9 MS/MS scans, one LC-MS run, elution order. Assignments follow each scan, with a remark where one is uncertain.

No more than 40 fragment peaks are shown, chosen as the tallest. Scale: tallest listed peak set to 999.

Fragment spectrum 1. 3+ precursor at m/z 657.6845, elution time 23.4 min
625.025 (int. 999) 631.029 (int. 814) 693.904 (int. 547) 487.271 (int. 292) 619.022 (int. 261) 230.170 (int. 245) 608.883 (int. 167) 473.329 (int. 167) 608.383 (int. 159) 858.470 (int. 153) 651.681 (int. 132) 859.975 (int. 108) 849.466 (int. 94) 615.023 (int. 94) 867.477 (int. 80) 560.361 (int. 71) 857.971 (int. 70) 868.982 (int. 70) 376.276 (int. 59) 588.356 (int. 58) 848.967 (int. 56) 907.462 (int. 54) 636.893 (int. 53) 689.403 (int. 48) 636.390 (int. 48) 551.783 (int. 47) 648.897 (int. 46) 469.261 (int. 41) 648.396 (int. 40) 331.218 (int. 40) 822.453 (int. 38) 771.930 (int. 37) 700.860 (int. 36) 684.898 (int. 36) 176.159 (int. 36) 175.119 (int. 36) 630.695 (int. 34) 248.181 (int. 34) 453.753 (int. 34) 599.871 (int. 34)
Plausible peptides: {"(tmt)-TSS(ph)PNK(tmt)EESPK(tmt)": 0.90, "(tmt)-TS(ph)SPNK(tmt)EESPK(tmt)": 0.05}
Too few site-determining ions to place the modification firmly.
Modified residues: a TMT 6/10/11-plex tag on the N-terminus, phosphorylation on S3, a TMT 6/10/11-plex tag on K6 and a TMT 6/10/11-plex tag on K11; Protein match: Poly(A) polymerase alpha (Papola, Q61183); Organism: Mus musculus; Observed mass: 1970.032 Da
Peak annotations for the first candidate: cleaved tag = 230.170; b1 = 331.218; y1 = 376.276; y2 = 473.329; b3-98 = 487.271; y3 = 560.361; y6^2 = 588.356; precursor-98^3 = 625.025; precursor-18^3 = 651.681; y8-18^2 = 684.898; y4 = 689.403; y8^2 = 693.904; y10-98^2 = 771.930

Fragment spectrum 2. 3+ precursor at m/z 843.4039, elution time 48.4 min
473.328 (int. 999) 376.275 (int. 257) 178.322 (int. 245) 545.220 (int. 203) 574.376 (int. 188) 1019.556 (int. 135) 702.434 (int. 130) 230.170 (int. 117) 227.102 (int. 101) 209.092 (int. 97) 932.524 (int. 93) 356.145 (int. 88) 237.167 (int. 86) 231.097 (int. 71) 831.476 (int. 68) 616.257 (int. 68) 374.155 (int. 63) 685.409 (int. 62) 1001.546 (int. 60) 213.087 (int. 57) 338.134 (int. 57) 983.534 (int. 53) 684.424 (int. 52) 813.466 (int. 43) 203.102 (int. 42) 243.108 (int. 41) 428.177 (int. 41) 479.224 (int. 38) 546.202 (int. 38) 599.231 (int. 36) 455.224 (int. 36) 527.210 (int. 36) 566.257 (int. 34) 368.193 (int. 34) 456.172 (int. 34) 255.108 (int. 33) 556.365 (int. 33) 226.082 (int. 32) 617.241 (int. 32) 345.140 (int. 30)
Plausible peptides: {"(ac)-TTENGAVELGS(ph)QSLSTEQTPK(tmt)": 0.65, "(ac)-TTENGAVELGSQS(ph)LSTEQTPK(tmt)": 0.35}
Too few site-determining ions to place the modification firmly.
Protein match: Myosin light chain kinase 2, skeletal/cardiac muscle (Mylk2, Q8VCR8); Organism: Mus musculus; Observed mass: 2527.190 Da
Peak annotations for the first candidate: TE-28 internal = 203.102; TE-18 internal = 213.087; b2-18 = 227.102; cleaved tag = 230.170; TE internal = 231.097; y2^2 = 237.167; NGA internal = 243.108; TEN internal = 345.140; b3-18 = 356.145; b3 = 374.155; y1 = 376.275; y2 = 473.328; b5-18 = 527.210; b5 = 545.220; y3-18 = 556.365; y3 = 574.376; b6-17 = 599.231; b6 = 616.257; y4-18 = 684.424; y4-17 = 685.409; y4 = 702.434; y5-18 = 813.466; y5 = 831.476; y6 = 932.524; y7-18 = 1001.546; y7 = 1019.556

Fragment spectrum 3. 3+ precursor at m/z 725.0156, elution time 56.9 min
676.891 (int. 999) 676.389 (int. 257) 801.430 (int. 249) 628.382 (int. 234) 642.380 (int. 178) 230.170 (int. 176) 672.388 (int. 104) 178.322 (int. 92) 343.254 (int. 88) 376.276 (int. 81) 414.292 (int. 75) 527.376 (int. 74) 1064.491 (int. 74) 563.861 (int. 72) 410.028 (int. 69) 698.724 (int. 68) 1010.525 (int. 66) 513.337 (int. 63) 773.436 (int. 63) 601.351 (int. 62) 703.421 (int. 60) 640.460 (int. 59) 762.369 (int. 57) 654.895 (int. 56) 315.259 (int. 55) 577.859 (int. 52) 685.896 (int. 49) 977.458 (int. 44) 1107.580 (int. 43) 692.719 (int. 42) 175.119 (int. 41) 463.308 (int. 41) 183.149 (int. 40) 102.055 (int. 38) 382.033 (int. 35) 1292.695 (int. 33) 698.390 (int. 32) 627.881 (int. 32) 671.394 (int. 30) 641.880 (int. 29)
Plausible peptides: {"(tmt)-LGGGSAEPLSSQSFS(ph)FHR": 0.55, "(tmt)-LGGGSAEPLSSQS(ph)FSFHR": 0.30}
Too few site-determining ions to place the modification firmly.
Protein match: Beta-1-syntrophin (Sntb1, Q99L88); Organism: Mus musculus; Observed mass: 2172.025 Da
Peak annotations for the first candidate: Imm-E = 102.055; y1 = 175.119; cleaved tag = 230.170; a1 = 315.259; b1 = 343.254; b5 = 601.351; b6 = 672.388; y6-98 = 762.369; a7 = 773.436; b7 = 801.430; y8-98 = 977.458; y9-98 = 1064.491

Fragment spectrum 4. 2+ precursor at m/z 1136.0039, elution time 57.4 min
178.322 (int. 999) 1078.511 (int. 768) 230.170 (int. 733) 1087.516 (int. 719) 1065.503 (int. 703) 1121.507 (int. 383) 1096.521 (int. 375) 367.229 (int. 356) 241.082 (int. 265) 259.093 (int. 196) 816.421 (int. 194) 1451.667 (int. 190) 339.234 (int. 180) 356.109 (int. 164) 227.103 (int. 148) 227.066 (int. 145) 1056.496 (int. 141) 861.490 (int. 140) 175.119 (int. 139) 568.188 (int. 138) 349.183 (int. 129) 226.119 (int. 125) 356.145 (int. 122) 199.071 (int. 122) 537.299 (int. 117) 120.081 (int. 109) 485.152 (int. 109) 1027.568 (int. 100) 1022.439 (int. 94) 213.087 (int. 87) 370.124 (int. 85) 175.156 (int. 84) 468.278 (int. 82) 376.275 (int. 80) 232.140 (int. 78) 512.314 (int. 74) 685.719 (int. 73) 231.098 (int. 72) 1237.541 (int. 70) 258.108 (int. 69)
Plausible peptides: {"(tmt)-HTS(ph)ADTLDVGC(mmts)PQLESSR": 0.75, "(tmt)-HTSADT(ph)LDVGC(mmts)PQLESSR": 0.15}
Too few site-determining ions to place the modification firmly.
Protein match: Dystonin (Dst, Q91ZU6); Organism: Mus musculus; Observed mass: 2269.993 Da
Peak annotations for the first candidate: y1 = 175.119; cleaved tag = 230.170; a1 = 339.234; y3 = 349.183; b1 = 367.229; b2 = 468.278; b3-98 = 537.299; y7 = 816.421; y9 = 1022.439; y10 = 1121.507

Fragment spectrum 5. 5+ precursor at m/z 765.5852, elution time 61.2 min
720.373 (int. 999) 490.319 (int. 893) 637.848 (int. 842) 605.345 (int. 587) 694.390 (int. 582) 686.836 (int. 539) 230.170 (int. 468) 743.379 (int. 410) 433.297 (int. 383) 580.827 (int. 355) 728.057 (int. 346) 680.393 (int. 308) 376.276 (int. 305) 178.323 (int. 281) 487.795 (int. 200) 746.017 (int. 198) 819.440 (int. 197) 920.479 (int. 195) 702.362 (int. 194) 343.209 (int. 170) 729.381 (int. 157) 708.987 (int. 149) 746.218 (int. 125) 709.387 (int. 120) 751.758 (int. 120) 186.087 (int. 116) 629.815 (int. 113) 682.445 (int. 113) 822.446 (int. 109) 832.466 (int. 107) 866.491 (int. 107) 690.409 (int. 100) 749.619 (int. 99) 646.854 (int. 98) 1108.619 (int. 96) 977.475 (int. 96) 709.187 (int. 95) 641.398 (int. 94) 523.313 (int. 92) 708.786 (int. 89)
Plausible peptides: {"(tmt)-NK(tmt)FGS(ph)ADNIPNLK(tmt)DS(ph)LEEGQVDDGGK(tmt)": 0.90}
Modified residues: a TMT 6/10/11-plex tag on the N-terminus, a TMT 6/10/11-plex tag on K2, phosphorylation on S5, a TMT 6/10/11-plex tag on K13, phosphorylation on S15 and a TMT 6/10/11-plex tag on K26; Protein match: Transmembrane and coiled-coil domains protein 1 (Tmcc1, Q69ZZ6); Organism: Mus musculus; Observed mass: 3822.890 Da
Peak annotations: GQ internal = 186.087; cleaved tag = 230.170; y1 = 376.276; y2 = 433.297; b5-98^2 = 487.795; y3 = 490.319; b6-98^2 = 523.313; b7-98^2 = 580.827; y4 = 605.345; b7^2 = 629.815; b8-98^2 = 637.848; PNLK(tmt) internal = 682.445; b8^2 = 686.836; b9-98^2 = 694.390; y5-18 = 702.362; y5 = 720.373; b9^2 = 743.379; y6 = 819.440

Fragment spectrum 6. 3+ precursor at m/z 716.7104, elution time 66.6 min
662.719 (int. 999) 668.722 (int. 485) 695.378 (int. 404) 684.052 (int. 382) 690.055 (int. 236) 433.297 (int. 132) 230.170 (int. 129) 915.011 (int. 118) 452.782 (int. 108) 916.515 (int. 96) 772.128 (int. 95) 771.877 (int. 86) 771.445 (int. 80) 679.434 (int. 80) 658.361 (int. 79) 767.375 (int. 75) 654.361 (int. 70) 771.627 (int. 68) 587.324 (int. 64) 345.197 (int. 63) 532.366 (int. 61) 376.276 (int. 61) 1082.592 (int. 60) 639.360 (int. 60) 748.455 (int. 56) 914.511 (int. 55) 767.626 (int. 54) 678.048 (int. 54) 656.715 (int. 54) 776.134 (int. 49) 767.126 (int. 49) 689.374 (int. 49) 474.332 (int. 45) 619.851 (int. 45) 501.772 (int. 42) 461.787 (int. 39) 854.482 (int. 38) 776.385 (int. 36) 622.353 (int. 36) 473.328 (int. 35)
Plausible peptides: {"(tmt)-DLEALM(ox)LDRS(ph)FVGK(tmt)": 0.99}
Modified residues: a TMT 6/10/11-plex tag on the N-terminus, oxidation on M6, phosphorylation on S10 and a TMT 6/10/11-plex tag on K14; Protein match: Phosphoglucomutase-1 (Pgm1, Q9D0F9); Organism: Mus musculus; Observed mass: 2147.109 Da
Peak annotations: cleaved tag = 230.170; b1 = 345.197; y1 = 376.276; y2 = 433.297; y6-98^2 = 452.782; y6^2 = 501.772; y3 = 532.366; b3 = 587.324; b4 = 658.361; y4 = 679.434; precursor-98^3 = 684.052; precursor-64^3 = 695.378; y5-98 = 748.455; b5 = 771.445; b6-64 = 854.482; b8-64 = 1082.592

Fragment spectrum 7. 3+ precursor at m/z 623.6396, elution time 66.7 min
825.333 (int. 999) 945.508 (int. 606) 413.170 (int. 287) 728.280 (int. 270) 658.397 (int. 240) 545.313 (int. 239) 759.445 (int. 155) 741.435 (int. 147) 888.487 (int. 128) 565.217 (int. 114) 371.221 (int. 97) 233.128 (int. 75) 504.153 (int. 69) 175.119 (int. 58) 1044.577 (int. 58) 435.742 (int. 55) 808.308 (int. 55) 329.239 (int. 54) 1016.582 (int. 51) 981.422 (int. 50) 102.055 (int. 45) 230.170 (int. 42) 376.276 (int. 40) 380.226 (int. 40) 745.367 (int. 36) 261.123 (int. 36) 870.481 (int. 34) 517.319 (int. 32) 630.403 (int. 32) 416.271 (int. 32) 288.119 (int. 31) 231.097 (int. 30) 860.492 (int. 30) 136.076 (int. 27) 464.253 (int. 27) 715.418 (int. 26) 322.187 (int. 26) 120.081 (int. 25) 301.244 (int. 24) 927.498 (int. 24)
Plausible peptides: {"(tmt)-VSELTEGVPYY(ph)FR": 0.95}
Modified residues: a TMT 6/10/11-plex tag on the N-terminus and phosphorylation on Y11; Protein match: Titin (Ttn, A2ASS6); Organism: Mus musculus; Observed mass: 1867.897 Da
Peak annotations: Imm-E = 102.055; Imm-F = 120.081; Imm-Y = 136.076; y1 = 175.119; cleaved tag = 230.170; TE internal = 231.097; PY-28 internal = 233.128; PY internal = 261.123; TEG internal = 288.119; a1 = 301.244; y2 = 322.187; b1 = 329.239; y5^2 = 413.170; b2 = 416.271; PYY(ph) internal = 504.153; a3 = 517.319; b3 = 545.313; y3 = 565.217; a4 = 630.403; b4 = 658.397; y4 = 728.280; b5-18 = 741.435; b5 = 759.445; y5-17 = 808.308; y5 = 825.333; a6 = 860.492; b6-18 = 870.481; b6 = 888.487; b7-18 = 927.498; b7 = 945.508; y7 = 981.422; a8 = 1016.582; b8 = 1044.577

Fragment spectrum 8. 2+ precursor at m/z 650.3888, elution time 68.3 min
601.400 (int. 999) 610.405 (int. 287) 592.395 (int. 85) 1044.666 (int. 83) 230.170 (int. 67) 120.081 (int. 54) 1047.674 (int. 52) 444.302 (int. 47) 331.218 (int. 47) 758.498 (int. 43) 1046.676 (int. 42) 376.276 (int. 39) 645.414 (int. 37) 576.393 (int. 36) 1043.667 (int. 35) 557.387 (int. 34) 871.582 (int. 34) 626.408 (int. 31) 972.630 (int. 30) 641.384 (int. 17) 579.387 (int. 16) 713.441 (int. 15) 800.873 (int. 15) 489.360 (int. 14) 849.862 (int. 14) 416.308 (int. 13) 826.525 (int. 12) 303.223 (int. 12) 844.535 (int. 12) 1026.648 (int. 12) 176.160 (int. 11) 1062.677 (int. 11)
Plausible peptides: {"(tmt)-TLLS(ph)SLK(tmt)": 0.95}
Modified residues: a TMT 6/10/11-plex tag on the N-terminus, phosphorylation on S4 and a TMT 6/10/11-plex tag on K7; Observed mass: 1298.763 Da
Peak annotations: cleaved tag = 230.170; a1 = 303.223; b1 = 331.218; y1 = 376.276; a2 = 416.308; b2 = 444.302; y2 = 489.360; b3 = 557.387; y3 = 576.393; precursor-98^2 = 601.400; b4-98 = 626.408; precursor-18^2 = 641.384; y4-98 = 645.414; b5-98 = 713.441; y5-98 = 758.498; b6-98 = 826.525; y6-98 = 871.582

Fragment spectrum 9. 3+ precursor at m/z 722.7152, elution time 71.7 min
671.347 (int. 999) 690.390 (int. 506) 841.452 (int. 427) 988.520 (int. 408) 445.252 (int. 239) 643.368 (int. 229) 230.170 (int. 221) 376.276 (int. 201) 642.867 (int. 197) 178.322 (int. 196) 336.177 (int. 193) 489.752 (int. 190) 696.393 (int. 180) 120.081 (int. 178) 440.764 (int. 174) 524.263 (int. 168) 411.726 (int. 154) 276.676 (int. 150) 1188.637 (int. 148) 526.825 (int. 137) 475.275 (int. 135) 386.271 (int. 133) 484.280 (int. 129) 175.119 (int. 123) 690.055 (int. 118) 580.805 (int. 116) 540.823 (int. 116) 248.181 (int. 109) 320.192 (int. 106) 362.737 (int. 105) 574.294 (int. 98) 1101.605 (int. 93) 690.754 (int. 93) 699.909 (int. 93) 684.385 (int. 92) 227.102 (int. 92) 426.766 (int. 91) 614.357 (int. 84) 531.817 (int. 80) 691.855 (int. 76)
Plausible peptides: {"(tmt)-RPS(ph)SLQSLFGLPEAAGAR": 0.90, "(tmt)-RPSS(ph)LQSLFGLPEAAGAR": 0.10}
Too few site-determining ions to place the modification firmly.
Modified residues: a TMT 6/10/11-plex tag on the N-terminus and phosphorylation on S3; Protein match: Homeobox protein cut-like 1 (Cux1, P53564); Organism: Mus musculus; Observed mass: 2165.124 Da
Peak annotations for the first candidate: Imm-F = 120.081; y1 = 175.119; PE internal = 227.102; cleaved tag = 230.170; b3-98^2 = 276.676; b4-98^2 = 320.192; y7^2 = 336.177; b1 = 386.271; b6-98^2 = 440.764; y5 = 445.252; b7-98^2 = 484.280; b6^2 = 489.752; b7-18^2 = 524.263; b8-98^2 = 540.823; y6 = 574.294; b8-18^2 = 580.805; b9-98^2 = 614.357; b10-98^2 = 642.867; b10-98^2 13C = 643.368; y7 = 671.347; precursor-98^3 = 690.055; b10^2 = 691.855; y9 = 841.452; y10 = 988.520; y11 = 1101.605; y12 = 1188.637

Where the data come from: The sample comes from Mus musculus. Sample details: strain: C57BL/6J; material: quadriceps muscle; extract: TiO2 phosphopeptide enrichment (acetyl-lysine flow-through); sex: male; mixed groups: young, aged, aged + Corylin, pooled reference. The proteins underwent trypsin digestion. The experiment used Orbitrap Fusion Lumos as its mass spectrometer.